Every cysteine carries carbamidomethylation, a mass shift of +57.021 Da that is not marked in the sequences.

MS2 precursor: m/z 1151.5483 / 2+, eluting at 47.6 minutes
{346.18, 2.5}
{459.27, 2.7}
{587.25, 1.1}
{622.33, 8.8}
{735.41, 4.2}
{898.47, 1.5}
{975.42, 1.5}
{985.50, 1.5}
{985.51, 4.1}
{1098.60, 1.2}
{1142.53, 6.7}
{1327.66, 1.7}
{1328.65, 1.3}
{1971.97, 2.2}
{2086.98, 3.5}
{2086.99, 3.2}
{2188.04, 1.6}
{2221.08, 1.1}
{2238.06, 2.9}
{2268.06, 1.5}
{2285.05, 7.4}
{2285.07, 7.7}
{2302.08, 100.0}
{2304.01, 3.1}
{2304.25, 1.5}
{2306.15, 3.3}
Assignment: NTN[Deamidated]GQAM[Oxidation]QIDNLSYIYLGNR (0.90)
Share of listed intensity explained: 79%; Backbone bonds with an ion: 10 of 19; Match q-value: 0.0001; Protein: RHS repeat-associated core domain-containing protein (D1632_15395, A0A3M7L9P9); Residues: 651-670; Measured neutral mass: 2301.082 Da; Stretches of unproven order: G4-I9, D10-N11, S13-Y14, G18-R20
Matched peaks:
{346.18, 2.5} y3
{459.27, 2.7} y4
{587.25, 1.1} unknown
{622.33, 8.8} y5
{735.41, 4.2} y6
{898.47, 1.5} unknown
{975.42, 1.5} b9
{985.50, 1.5} unknown
{985.51, 4.1} y8
{1098.60, 1.2} y9
{1142.53, 6.7} precursor-H2O 2+
{1327.66, 1.7} y11
{1328.65, 1.3} unknown
{1971.97, 2.2} y17
{2086.98, 3.5} y18
{2086.99, 3.2} unknown
{2188.04, 1.6} y19
{2221.08, 1.1} unknown
{2238.06, 2.9} unknown
{2268.06, 1.5} unknown
{2285.05, 7.4} unknown
{2285.07, 7.7} unknown
{2302.08, 100.0} precursor
{2304.01, 3.1} unknown
{2304.25, 1.5} unknown
{2306.15, 3.3} unknown

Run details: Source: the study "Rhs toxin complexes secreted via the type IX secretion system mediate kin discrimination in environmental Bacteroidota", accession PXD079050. The sample is from Chryseobacterium nematophagum. Recorded for this sample: material: culture supernatant (secreted proteins); genotype: wild type; time: overnight culture; extract: TCA precipitation. Enzyme: trypsin. The data come from timsTOF HT.